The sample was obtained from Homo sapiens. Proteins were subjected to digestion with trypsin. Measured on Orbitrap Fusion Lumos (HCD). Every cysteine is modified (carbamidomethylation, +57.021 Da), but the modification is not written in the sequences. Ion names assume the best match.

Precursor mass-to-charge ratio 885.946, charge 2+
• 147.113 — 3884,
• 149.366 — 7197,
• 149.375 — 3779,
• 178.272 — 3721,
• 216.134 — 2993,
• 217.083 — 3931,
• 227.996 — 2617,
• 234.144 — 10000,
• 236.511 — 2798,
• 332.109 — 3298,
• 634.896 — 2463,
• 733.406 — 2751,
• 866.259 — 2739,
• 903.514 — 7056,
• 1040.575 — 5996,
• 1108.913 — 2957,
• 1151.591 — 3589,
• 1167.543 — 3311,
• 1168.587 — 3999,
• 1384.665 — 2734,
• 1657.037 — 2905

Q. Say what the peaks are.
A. 147.113 (y1); 216.134 (y2-H2O); 217.083 (b2); 234.144 (y2); 332.109 (b3); 733.406 (y7); 903.514 (y9); 1040.575 (y10); 1151.591 (y11-NH3); 1167.543 (b11)

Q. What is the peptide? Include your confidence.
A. SEDTAVQHGLEGLSISK
Probability correct: 0.99

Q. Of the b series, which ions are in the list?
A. b2, b3 and b11.

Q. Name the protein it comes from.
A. Interferon-induced protein with tetratricopeptide repeats 3 (IFIT3, O14879), residues 374 to 390.

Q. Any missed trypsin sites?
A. No.

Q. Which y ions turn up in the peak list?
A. y1, y2, y7, y9 and y10.